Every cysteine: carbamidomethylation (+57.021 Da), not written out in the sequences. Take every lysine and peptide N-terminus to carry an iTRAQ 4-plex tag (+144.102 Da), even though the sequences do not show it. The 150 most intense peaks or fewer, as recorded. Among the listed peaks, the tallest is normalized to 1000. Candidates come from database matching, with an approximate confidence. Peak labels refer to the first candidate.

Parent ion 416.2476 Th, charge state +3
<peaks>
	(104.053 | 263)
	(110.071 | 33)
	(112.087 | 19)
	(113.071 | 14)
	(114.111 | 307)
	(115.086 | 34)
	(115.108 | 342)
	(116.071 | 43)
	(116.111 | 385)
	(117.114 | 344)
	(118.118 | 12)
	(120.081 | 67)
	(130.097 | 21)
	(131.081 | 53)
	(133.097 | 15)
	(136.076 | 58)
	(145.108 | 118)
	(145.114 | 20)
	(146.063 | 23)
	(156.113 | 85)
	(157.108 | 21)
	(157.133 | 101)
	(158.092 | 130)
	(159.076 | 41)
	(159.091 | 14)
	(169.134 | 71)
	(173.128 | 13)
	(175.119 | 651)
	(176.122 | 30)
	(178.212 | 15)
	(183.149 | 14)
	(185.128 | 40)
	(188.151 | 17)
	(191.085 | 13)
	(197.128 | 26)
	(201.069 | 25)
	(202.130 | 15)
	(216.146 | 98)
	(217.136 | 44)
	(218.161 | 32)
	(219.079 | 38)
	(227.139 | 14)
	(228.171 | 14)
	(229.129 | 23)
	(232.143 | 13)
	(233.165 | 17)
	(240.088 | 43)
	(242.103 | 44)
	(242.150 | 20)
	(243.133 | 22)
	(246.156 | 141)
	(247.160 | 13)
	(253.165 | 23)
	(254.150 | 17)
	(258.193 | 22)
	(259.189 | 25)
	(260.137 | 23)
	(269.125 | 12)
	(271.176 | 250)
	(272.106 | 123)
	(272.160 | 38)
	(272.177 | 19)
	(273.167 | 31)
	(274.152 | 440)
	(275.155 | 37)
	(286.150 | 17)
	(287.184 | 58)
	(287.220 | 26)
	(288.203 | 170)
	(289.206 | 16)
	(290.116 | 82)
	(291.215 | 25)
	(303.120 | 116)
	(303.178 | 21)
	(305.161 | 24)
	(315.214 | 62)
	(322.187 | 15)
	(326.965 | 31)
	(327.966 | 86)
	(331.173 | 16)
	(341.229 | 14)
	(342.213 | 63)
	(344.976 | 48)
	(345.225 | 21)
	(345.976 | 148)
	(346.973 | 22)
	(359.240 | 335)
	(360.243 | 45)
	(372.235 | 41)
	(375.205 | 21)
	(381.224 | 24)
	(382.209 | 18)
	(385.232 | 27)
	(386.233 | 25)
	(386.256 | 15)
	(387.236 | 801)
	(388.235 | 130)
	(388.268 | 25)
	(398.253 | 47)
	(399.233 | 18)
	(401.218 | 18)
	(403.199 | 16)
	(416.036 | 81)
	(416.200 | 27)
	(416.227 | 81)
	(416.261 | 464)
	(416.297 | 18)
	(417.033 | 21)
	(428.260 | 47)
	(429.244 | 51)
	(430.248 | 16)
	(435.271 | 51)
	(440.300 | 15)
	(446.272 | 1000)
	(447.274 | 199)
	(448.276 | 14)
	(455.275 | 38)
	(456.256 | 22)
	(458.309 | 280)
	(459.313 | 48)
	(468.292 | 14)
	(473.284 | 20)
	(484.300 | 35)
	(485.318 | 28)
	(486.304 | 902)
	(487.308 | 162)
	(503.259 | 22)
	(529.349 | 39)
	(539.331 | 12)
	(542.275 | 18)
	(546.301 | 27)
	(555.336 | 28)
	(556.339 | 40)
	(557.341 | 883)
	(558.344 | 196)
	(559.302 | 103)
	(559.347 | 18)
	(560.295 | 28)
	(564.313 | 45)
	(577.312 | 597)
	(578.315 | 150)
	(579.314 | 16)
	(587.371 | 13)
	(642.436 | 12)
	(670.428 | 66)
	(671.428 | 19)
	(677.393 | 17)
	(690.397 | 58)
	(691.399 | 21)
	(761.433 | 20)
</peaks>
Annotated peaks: 104.053 -> Imm-M | 112.087 -> Imm-R-NH3 | 114.111 -> reporter | 115.108 -> reporter | 116.111 -> reporter | 117.114 -> reporter | 118.118 -> reporter M+1 | 131.081 -> int SA-CO | 145.108 -> whole tag | 157.108 -> y1-H2O | 157.133 -> int AL-CO | 158.092 -> y1-NH3 | 159.076 -> int SA | 175.119 -> y1 | 176.122 -> y1 M+1 | 185.128 -> int AL | 191.085 -> int MS-CO | 201.069 -> int MS-H2O | 219.079 -> int MS | 246.156 -> a1 | 247.160 -> a1 M+1 | 254.150 -> int SAI-H2O | 271.176 -> y2-NH3 | 272.106 -> int MSA-H2O | 272.160 -> int SAI | 272.177 -> y2-NH3 M+1 | 274.152 -> b1 | 275.155 -> b1 M+1 | 288.203 -> y2 | 289.206 -> y2 M+1 | 290.116 -> int MSA | 341.229 -> y3-H2O | 342.213 -> y3-NH3 | 359.240 -> y3 | 360.243 -> y3 M+1 | 381.224 -> y7++ | 387.236 -> b2 | 403.199 -> int ALMS | 428.260 -> y4-H2O | 429.244 -> y4-NH3 | 430.248 -> y4-NH3 M+1 | 446.272 -> y4 | 447.274 -> y4 M+1 | 448.276 -> y4 M+2 | 458.309 -> a3 | 459.313 -> a3 M+1 | 468.292 -> b3-H2O | 486.304 -> b3 | 487.308 -> b3 M+1 | 529.349 -> a4 | 539.331 -> b4-H2O | 557.341 -> b4 | 558.344 -> b4 M+1 | 559.302 -> y5-H2O | 559.347 -> b4 M+2 | 577.312 -> y5 | 578.315 -> y5 M+1 | 579.314 -> y5 M+2 | 670.428 -> b5 | 671.428 -> b5 M+1 | 690.397 -> y6 | 691.399 -> y6 M+1 | 761.433 -> y7
Proposed sequence: ELVALMSAIR
Confidence: very strong
Modifications: only the fixed ones; Molecular formula: C52[13C]3H99N14[15N]O15S; Calculated monoisotopic mass: 1245.7237 Da; Error: -2.2 ppm; Matched intensity: 76%; Backbone bonds with an ion: 9 of 9; Protein match: Leukotriene A-4 hydrolase (Lta4h, P24527); Protein positions: 166-175

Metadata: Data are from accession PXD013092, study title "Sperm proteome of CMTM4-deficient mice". Sample species: Mus musculus. Experimental condition: material: sperm; itraq mix: Cmtm4 knockout and wild type. Cleavage enzyme: trypsin. Spectrometer: Q Exactive.